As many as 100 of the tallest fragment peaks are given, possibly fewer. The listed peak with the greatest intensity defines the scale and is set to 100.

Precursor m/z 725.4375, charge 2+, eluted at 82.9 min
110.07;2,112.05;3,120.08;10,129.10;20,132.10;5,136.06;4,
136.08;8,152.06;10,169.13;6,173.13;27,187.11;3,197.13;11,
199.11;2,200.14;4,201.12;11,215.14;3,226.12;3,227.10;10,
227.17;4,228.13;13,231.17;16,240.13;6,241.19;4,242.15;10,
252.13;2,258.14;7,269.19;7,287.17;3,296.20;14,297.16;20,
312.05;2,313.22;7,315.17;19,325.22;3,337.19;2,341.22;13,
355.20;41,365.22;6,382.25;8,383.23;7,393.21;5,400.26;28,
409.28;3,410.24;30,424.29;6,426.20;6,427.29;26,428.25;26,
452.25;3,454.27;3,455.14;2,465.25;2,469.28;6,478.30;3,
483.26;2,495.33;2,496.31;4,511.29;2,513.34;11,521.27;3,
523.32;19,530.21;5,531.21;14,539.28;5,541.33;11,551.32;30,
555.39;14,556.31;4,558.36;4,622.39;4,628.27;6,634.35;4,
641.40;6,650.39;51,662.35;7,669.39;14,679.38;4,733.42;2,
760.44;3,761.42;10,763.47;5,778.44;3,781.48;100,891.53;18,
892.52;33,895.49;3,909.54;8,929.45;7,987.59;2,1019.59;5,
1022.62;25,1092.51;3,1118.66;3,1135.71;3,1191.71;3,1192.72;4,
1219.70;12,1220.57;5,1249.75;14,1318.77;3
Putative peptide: SLGGLLQPEKPVVL (very strong)
PTMs: none
Chemical formula: C67H116N16O19
Calculated mass: 1448.8603 Da
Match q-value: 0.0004
Protein match: Cytochrome P450 3A4 (CYP3A4, P08684)
Residues: 478-491
Order not fixed by the main ion series: S1-L2, P8-E9, P11-V12
Fragment assignments:
132.10	y1
169.13	internal PV-CO
173.13	a2
197.13	internal PV
199.11	internal PE-CO
201.12	b2
226.12	internal QP
227.10	internal PE
227.17	internal LL
228.13	internal LGG
231.17	y2
240.13	b3-H2O
242.15	internal LQ
258.14	b3
287.17	a4
296.20	internal PVV
297.16	b4-H2O
315.17	b4
325.22	internal KPV
337.19	internal PEK-H2O
341.22	internal LGGL
355.20	internal PEK
400.26	a5
409.28	y4-H2O
410.24	b5-H2O
424.29	internal KPVV
427.29	y4
428.25	b5
452.25	internal PEKP
454.27	internal EKPV
483.26	internal QPEK
513.34	a6
523.32	b6-H2O
541.33	b6
551.32	internal PEKPV
555.39	y5
641.40	a7
650.39	internal PEKPVV
669.39	b7
763.47	y7-H2O
781.48	y7
891.53	y8-H2O
892.52	y8-NH3
895.49	b9
909.54	y8
1022.62	y9
1135.71	y10
1191.71	a12
1192.72	y11
1219.70	b12
1249.75	y12
1318.77	b13

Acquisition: Sample species: Homo sapiens. Recorded for this sample: extract: HLA-I bound peptides (immunoprecipitation). Enzyme field: none; sample not digested. Note that the data were acquired on Orbitrap Fusion Lumos with HCD fragmentation.